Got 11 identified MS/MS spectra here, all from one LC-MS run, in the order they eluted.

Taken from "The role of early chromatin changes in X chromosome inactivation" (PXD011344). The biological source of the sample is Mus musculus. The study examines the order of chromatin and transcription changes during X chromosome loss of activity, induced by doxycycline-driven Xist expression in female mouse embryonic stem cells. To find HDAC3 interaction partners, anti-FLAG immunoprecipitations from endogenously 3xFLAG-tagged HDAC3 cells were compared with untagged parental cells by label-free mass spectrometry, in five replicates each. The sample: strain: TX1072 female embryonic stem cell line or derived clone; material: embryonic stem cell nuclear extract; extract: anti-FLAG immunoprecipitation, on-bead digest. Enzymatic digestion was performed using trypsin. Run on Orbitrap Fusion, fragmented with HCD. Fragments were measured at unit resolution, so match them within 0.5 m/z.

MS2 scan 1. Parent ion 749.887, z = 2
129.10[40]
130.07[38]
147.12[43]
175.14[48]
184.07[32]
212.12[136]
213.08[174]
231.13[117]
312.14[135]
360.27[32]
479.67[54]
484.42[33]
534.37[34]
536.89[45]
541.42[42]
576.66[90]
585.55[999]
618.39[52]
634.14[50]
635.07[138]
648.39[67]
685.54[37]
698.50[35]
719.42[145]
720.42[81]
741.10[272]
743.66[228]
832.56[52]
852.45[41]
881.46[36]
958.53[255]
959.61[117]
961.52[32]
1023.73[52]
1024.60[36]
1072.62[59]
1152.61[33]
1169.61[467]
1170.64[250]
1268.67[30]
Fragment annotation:
- 147.12: y1 +K
- 618.39: y5
- 958.53: y8 +PSR
- 1072.62: y9 +N
- 536.89: y9++
- 1169.61: y10 +P
- 585.55: y10++
- 1268.67: y11 +V
- 635.07: y11++
- 685.54: y12++ +T
- 231.13: b2 +ET
- 541.42: b5 +VPN
- 881.46: b8 +PSR
- 129.10: y1-H2O
- 1152.61: y10-NH3
- 213.08: b2-H2O
- 312.14: b3-H2O
- 961.52: b9-NH3
- 741.10: parent-H2O++
- 959.61: y8 iso1
- 1170.64: y10 iso1
Sequences that fit:
- ETVPNPSRPTSWK	99%

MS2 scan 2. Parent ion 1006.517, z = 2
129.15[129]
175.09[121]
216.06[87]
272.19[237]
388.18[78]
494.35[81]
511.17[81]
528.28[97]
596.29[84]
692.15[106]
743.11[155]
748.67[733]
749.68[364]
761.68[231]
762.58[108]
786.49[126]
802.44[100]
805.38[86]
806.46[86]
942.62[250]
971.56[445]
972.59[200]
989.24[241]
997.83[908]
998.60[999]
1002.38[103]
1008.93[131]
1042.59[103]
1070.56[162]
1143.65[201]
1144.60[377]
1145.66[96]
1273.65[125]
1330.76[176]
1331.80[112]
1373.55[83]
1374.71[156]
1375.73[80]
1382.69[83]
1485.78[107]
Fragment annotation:
- 175.09: y1 +R
- 786.49: y8
- 971.56: y10 +GQ
- 1070.56: y11 +V
- 1330.76: y13 +PY
- 743.11: y15++ +PG
- 528.28: b6
- 511.17: b6-NH3
- 272.19: y2 or a3
- 942.62: y20++ or b10
- 997.83: parent-H2O++
- 972.59: y10 iso1
- 1331.80: y13 iso1
Sequences that fit:
- KNGNGGPGPYVGQAGTATLPR	90%

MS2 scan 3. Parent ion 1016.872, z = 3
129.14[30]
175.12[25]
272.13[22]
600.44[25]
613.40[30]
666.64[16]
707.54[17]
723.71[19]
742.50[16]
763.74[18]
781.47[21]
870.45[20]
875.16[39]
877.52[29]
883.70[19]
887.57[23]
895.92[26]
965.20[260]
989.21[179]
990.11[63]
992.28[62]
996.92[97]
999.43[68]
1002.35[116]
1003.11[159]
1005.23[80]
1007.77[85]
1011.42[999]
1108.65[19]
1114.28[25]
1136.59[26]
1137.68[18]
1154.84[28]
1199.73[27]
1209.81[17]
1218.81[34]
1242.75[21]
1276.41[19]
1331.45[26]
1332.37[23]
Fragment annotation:
- 175.12: y1 +R
- 272.13: y2 +P
- 1218.81: y22++
- 613.40: b5
- 870.45: b8 +EAG
- 875.16: b16++
- 989.21: b18++ +ID
- 1003.11: y18-H2O++
Sequences that fit:
- KNVRDEAGRPVQTPAEIDEGFPLTRPR	90%

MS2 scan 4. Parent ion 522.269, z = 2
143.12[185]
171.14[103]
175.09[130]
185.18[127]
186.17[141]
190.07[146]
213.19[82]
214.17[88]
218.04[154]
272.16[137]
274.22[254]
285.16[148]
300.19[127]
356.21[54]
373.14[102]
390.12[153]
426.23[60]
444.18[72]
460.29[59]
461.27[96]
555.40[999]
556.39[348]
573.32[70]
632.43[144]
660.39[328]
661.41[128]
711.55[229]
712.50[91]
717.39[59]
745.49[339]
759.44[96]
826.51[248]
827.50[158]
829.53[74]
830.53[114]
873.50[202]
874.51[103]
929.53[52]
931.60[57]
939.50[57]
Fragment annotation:
- 175.09: y1 +R
- 274.22: y2 +V
- 555.40: y5 +PAL
- 711.55: y7 +GV
- 356.21: y7++
- 826.51: y8 +D
- 929.53: y9 +C
- 218.04: b2 +NC
- 390.12: b4 +DG
- 373.14: b4-NH3
- 190.07: a2
- 556.39: y5 iso1
- 712.50: y7 iso1
- 827.50: y8 iso1
Sequences that fit:
- NCDGVPALVR	99%

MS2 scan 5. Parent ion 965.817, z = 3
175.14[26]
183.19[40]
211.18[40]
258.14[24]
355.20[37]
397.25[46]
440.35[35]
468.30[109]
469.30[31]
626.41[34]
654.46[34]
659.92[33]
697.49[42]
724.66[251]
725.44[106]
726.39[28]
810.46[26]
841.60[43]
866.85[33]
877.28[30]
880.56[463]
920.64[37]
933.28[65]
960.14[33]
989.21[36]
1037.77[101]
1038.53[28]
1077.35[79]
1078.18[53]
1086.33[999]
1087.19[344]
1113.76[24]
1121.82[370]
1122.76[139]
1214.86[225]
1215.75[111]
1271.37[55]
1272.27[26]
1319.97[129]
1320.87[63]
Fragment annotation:
- 175.14: y1 +R
- 841.60: y17++
- 877.28: y18++ +A
- 920.64: y19++ +S
- 989.21: y20++ +H
- 659.92: y20+++
- 1037.77: y21++ +P
- 1086.33: y22++ +P
- 724.66: y22+++
- 1121.82: y23++ +A
- 1214.86: y24++ +W
- 1271.37: y25++ +L
- 1319.97: y26++ +P
- 880.56: y26+++
- 258.14: b3 +SGL
- 355.20: b4 +P
- 468.30: b5 +L
- 654.46: b6 +W
- 440.35: a5
- 697.49: a7
- 960.14: parent-H2O+++
- 469.30: b5 iso1
Sequences that fit:
- SGLPLWAPPHSAPGENCPSPSAVPAGSRR	90%

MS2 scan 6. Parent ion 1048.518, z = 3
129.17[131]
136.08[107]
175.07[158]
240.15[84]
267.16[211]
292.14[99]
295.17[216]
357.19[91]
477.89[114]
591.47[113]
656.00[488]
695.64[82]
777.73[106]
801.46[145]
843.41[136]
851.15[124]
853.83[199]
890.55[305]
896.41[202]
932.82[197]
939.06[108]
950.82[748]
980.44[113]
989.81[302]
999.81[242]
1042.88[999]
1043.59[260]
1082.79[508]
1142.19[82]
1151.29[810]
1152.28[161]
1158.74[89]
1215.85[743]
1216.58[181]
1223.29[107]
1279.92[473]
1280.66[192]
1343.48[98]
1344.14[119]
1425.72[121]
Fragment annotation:
- 175.07: y1 +R
- 477.89: y9++
- 591.47: y11++ +NL
- 656.00: y12++ +E
- 777.73: y15++ +GAD
- 932.82: y17++ +YF
- 989.81: y18++ +N
- 1082.79: y19++ +W
- 1151.29: y20++ +H
- 1215.85: y21++ +E
- 1279.92: y22++ +K
- 853.83: y22+++
- 1344.14: y23++ +Q
- 896.41: y23+++
- 950.82: y24+++ +Y
- 999.81: y25+++ +F
- 295.17: b2 +FF
- 843.41: b6
- 980.44: b7 +H
- 1280.66: b9 +WN
- 1142.19: y20-H2O++
- 267.16: a2
- 851.15: y16++ or b13-H2O++
- 1425.72: y13 or b10-H2O
- 1042.88: parent-H2O+++
- 136.08: imm. Y
Sequences that fit:
- FFYQKEHWNYFGADENLGPVAVSIRR	99%

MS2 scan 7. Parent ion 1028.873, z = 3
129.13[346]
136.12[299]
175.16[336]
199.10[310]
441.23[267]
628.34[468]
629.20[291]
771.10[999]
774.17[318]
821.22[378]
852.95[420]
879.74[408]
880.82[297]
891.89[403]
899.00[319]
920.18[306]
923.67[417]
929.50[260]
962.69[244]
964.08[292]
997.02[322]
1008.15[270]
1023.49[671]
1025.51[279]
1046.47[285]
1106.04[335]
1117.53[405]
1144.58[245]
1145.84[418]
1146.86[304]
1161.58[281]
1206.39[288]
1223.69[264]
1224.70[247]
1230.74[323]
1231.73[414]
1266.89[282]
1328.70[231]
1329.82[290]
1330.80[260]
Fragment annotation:
- 1223.69: y11
- 771.10: y14++ +PGY
- 1145.84: y21++
- 920.18: y25+++
- 199.10: b2 +VV
- 441.23: b4 +EL
- 1046.47: b9
- 1117.53: b10 +A
- 1230.74: b11 +L
- 1329.82: b12 +V
- 923.67: b25+++
- 129.13: y1-H2O
- 1144.58: b21-H2O++
- 821.22: y15++ or b15++
- 136.12: imm. Y
- 1224.70: y11 iso1
- 1330.80: b12 iso1
Sequences that fit:
- VVELLLQHNALVNTPGYQNDSPLHDAVK	90%

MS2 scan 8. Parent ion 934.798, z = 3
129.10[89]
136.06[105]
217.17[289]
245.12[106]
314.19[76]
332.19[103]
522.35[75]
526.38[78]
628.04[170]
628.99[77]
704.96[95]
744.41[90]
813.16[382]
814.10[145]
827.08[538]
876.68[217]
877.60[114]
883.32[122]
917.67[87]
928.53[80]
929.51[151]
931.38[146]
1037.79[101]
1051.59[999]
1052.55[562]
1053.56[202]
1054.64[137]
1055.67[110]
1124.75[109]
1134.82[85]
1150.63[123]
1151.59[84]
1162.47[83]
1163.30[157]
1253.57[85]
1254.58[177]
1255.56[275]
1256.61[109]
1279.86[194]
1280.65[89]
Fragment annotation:
- 522.35: y5
- 1051.59: y10
- 526.38: y10++
- 1150.63: y11 +V
- 1162.47: y22++
- 1279.86: y24++ +SF
- 245.12: b2 +ML
- 332.19: b3 +S
- 827.08: b15++
- 876.68: b16++ +V
- 1255.56: b24++
- 129.10: y1-H2O
- 314.19: b3-H2O
- 217.17: a2
- 136.06: imm. Y
- 1052.55: y10 iso1
- 1151.59: y11 iso1
Sequences that fit:
- MLSFGFSDKVTMNGHVPVGLYGNGFK	90%

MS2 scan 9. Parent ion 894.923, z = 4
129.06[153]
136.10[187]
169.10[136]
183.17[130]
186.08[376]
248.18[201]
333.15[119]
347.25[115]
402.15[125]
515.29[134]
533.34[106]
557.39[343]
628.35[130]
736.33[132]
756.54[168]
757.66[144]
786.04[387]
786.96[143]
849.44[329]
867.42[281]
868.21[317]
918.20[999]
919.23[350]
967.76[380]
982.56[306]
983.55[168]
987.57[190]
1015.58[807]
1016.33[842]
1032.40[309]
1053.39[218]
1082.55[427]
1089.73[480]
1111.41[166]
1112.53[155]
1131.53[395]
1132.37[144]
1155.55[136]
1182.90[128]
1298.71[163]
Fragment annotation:
- 248.18: y2 +TK
- 347.25: y3 +V
- 557.39: y5 +PI
- 756.54: y7 +AQ
- 786.04: y14++
- 918.20: y16++ +TY
- 967.76: y17++ +V
- 1089.73: y19++ +DE
- 1155.55: y20++ +M
- 1015.58: y26+++
- 1053.39: y27+++ +L
- 1082.55: y28+++ +S
- 1131.53: y29+++ +F
- 186.08: b2 +AN
- 333.15: b3 +F
- 533.34: b5 +SL
- 129.06: y1-H2O
- 169.10: b2-NH3
- 402.15: b4-H2O
- 515.29: b5-H2O
- 867.42: y15++ or y8-H2O
- 1032.40: y18++ or b18++
- 136.10: imm. Y
Sequences that fit:
- ANFSLPEKCDYMDEVTYGELEKEEAQPIVTK	99%

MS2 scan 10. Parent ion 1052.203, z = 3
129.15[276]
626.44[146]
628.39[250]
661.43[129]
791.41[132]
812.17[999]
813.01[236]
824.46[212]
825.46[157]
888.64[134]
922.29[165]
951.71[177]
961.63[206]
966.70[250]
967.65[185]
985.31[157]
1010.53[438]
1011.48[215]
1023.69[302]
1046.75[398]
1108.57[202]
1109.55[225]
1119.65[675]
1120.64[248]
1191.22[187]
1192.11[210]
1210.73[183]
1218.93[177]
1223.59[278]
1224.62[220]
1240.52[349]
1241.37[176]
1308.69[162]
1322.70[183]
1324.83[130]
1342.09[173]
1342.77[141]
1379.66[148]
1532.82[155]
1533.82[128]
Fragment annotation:
- 661.43: y6
- 824.46: y7 +Y
- 1010.53: y8 +W
- 1109.55: y9 +V
- 1223.59: y10 +N
- 1322.70: y11 +V
- 1532.82: y13 +PI
- 888.64: y15++ +KD
- 1210.73: y21++
- 961.63: b8
- 1108.57: b9 +F
- 1308.69: b11 +TV
- 1379.66: b12 +A
- 812.17: b14++ +KD
- 966.70: b17++ +PIV
- 1023.69: b18++ +N
- 1011.48: y8 iso1
- 1224.62: y10 iso1
- 1533.82: y13 iso1
Sequences that fit:
- YNREGDLLFTVAKDPIVNVWYSVNGER	90%

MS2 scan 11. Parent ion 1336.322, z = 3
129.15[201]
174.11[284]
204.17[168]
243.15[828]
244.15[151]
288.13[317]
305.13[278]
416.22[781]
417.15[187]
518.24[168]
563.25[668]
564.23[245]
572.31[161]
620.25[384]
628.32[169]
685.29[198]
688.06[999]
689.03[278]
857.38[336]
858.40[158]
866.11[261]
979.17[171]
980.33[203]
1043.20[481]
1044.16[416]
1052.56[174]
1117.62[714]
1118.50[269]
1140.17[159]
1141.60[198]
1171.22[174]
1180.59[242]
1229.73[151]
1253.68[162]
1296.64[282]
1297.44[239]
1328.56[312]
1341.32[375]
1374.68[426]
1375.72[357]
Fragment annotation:
- 204.17: y2 +GK
- 1052.56: y11
- 1180.59: y12 +Q
- 1374.68: y14 +PP
- 688.06: y14++
- 866.11: y18++
- 979.17: y20++ +PE
- 1043.20: y21++ +K
- 1296.64: y26++
- 174.11: b1 +(+42.01)-M
- 288.13: b2 +N
- 416.22: b3 +Q
- 563.25: b4 +F
- 620.25: b5 +G
- 1328.56: b12
- 129.15: y1-H2O
- 857.38: b8-H2O
- 417.15: b3 iso1
- 564.23: b4 iso1
- 1375.72: y14 iso1
Sequences that fit:
- (+42.01)-MNQFGPSALINLSSFSSVKPEPASTPPQGSMANSTTVGK	90%